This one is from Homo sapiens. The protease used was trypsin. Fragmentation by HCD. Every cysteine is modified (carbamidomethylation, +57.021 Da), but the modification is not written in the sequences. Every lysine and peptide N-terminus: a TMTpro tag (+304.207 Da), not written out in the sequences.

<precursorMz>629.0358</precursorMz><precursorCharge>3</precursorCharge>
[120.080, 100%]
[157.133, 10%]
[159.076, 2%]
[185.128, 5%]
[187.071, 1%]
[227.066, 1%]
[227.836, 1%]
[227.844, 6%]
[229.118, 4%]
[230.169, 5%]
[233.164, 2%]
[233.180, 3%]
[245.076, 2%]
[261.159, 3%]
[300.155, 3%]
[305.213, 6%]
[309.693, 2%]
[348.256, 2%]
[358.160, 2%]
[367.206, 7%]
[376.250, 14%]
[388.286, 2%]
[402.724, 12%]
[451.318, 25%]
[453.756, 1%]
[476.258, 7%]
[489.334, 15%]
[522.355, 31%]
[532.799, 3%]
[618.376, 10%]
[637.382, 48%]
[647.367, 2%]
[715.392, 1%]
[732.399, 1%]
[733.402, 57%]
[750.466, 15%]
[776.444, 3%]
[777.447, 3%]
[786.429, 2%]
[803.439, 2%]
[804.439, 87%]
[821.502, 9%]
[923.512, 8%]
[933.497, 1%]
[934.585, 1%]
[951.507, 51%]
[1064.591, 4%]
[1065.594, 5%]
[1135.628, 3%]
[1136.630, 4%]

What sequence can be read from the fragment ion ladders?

In neutral form, the 3+ precursor at m/z 629.0358 has a mass of 1884.086 Da.

y series, C-terminal residue first, counted from water plus a proton (19.018):
y1 451.318: +432.300 = K(+304.21)
y2 522.355: +71.037 = A
y3 637.382: +115.027 = D
y4 750.466: +113.084 = L/I
y5 821.502: +71.036 = A
y6 934.585: +113.083 = L/I
Last y ion to whole peptide (MH+): 950.51 = a gap, not read here

The b series is read from the N-terminus and starts from a proton (1.007):
b1 376.250: +375.243 = A with the terminal +304.21
b2 489.334: +113.084 = L/I
b3 618.376: +129.042 = E
b4 733.402: +115.026 = D
b5 804.439: +71.037 = A
b6 951.507: +147.068 = F
b7 1064.591: +113.084 = L/I
b8 1135.628: +71.037 = A

ALEDAFLAIDAK, calculated mass 1884.085 Da, is the peptide that was matched. The masses do not tell L from I, so that choice is not read from the ladders.

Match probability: 0.99
Annotated peaks:
y1	451.318
y2	522.355
y3	637.382
y4	750.466
y5	821.502
y6	934.585
b1	376.250
b2	489.334
b3	618.376
b4	733.402
b5	804.439
b6	951.507
b7	1064.591
b8	1135.628
b4-H2O	715.392
b5-H2O	786.429
b6-H2O	933.497
a1	348.256
a5	776.444
a6	923.512
internal LA-CO	157.133
internal DA-CO	159.076
internal LA	185.128
internal DA	187.071
internal ED-H2O	227.066
internal ID	229.118
internal FL-CO	233.164
internal ED	245.076
internal FL	261.159
internal AID	300.155
internal LED	358.160
imm F	120.080
tag ion	305.213
a5 isotope	777.447
b7 isotope	1065.594
b8 isotope	1136.630